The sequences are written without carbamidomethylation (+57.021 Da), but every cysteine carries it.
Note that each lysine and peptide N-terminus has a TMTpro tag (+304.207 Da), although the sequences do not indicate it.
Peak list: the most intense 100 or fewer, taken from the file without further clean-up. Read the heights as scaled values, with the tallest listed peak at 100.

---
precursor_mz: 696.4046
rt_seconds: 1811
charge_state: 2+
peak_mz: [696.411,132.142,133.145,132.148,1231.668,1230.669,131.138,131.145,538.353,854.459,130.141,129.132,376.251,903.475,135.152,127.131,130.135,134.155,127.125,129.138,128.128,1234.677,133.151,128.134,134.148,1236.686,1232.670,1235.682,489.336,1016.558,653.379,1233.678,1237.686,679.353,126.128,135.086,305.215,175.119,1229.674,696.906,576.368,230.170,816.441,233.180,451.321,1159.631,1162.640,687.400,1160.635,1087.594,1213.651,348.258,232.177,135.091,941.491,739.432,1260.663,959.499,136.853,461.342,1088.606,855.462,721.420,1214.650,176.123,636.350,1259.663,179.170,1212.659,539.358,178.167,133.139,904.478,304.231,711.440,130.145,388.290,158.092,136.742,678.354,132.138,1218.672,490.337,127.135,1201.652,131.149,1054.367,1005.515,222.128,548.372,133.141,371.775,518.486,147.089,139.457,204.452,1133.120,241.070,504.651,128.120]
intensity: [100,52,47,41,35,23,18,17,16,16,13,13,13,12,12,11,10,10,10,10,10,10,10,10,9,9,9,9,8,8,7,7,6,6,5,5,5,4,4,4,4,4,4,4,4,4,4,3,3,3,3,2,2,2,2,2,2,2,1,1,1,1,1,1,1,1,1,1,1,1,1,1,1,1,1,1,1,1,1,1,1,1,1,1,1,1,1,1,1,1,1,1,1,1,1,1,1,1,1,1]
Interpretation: AISYDSK
Estimated confidence: confident, 99%
Formula: C50[13C]14H104N10[15N]4O19
Calculated mass: 1390.7953 Da
Mass error: -0.5 ppm
Intensity explained: 60%
Bonds covered: 6 of 6
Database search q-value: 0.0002
Order not shown by the fragments: none
Ion assignments:
| m/z | ion |
|---|---|
| 451.321 | y1 |
| 538.353 | y2 |
| 653.379 | y3 |
| 816.441 | y4 |
| 903.475 | y5 |
| 1016.558 | y6 |
| 376.251 | b1 |
| 489.336 | b2 |
| 576.368 | b3 |
| 739.432 | b4 |
| 854.459 | b5 |
| 941.491 | b6 |
| 636.350 | y3-NH3 |
| 721.420 | b4-H2O |
| 348.258 | a1 |
| 461.342 | a2 |
| 548.372 | a3 |
| 711.440 | a4 |
| 687.400 | prec-H2O 2+ |
| 305.215 | intact tag |
| 126.128 | reporter ion |
| 127.125 | reporter ion |
| 127.131 | reporter ion |
| 127.135 | reporter ion |
| 128.128 | reporter ion |
| 128.134 | reporter ion |
| 129.132 | reporter ion |
| 129.138 | reporter ion |
| 130.135 | reporter ion |
| 130.141 | reporter ion |
| 130.145 | reporter ion |
| 131.138 | reporter ion |
| 131.145 | reporter ion |
| 131.149 | reporter ion |
| 132.138 | reporter ion |
| 132.142 | reporter ion |
| 132.148 | reporter ion |
| 133.139 | reporter ion |
| 133.141 | reporter ion |
| 133.145 | reporter ion |
| 133.151 | reporter ion |
| 134.148 | reporter ion |
| 134.155 | reporter ion |
| 135.152 | reporter ion |
| 490.337 | b2 isotope |
| 539.358 | y2 isotope |
| 855.462 | b5 isotope |
| 904.478 | y5 isotope |

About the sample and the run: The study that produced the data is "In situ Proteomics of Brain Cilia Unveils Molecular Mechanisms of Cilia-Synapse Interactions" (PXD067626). Sample: Mus musculus. Experimental condition: extract: streptavidin-enriched biotinylated proteins; fraction: fraction 6. The digestion used trypsin. Precursor fragmentation: HCD.